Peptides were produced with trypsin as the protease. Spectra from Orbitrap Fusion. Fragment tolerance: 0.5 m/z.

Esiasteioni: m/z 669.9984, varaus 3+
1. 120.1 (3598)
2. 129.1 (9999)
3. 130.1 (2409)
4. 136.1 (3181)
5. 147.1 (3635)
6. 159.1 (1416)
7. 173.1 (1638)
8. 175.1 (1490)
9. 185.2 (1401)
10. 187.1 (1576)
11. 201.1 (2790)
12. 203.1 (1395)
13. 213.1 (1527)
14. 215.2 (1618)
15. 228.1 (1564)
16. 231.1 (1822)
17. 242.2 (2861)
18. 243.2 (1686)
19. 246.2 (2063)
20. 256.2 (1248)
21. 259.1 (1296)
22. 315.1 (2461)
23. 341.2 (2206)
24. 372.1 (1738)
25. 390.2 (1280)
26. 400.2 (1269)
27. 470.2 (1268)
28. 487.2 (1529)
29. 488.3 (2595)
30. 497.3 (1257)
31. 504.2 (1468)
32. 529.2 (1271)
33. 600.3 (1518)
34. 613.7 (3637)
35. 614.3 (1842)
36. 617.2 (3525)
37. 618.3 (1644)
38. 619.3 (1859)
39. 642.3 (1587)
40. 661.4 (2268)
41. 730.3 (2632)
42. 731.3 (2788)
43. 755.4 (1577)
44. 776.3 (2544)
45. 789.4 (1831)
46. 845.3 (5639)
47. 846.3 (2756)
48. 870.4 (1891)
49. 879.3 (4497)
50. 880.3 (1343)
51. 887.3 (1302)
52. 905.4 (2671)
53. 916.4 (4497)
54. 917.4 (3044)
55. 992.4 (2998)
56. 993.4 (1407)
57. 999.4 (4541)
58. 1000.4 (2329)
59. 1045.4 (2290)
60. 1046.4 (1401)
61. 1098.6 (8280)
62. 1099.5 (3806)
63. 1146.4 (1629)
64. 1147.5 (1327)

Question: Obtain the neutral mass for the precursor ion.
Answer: It is 2006.973 Da, since (m/z − 1.00728) × 3 gives that value.

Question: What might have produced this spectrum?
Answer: ISNLSESMTEADLEELVK (99%)

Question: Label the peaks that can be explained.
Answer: 129.1 -> y1-H2O, 147.1 -> y1, 173.1 -> a2, 201.1 -> b2, 228.1 -> y2-H2O, 246.2 -> y2, 315.1 -> b3, 341.2 -> y3-H2O, 400.2 -> a4, 470.2 -> y4-H2O, 487.2 -> a5, 488.3 -> y4, 497.3 -> b5-H2O, 600.3 -> y5-NH3, 617.2 -> y5, 618.3 -> y5 iso1, 730.3 -> y6, 731.3 -> b7, 845.3 -> y7, 846.3 -> y7 iso1, 916.4 -> y8, 917.4 -> y8 iso1, 1045.4 -> y9, 1046.4 -> y9 iso1, 1146.4 -> y10, 1147.5 -> y10 iso1

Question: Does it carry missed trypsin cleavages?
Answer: No missed cleavages.

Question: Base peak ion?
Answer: Peak at m/z 129.1, assigned y1-H2O: the last residue (K), charge 1+ after loss of water.

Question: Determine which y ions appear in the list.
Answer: y1, y2, y4, y5, y6, y7, y8, y9 and y10.

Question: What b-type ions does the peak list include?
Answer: b2, b3 and b7.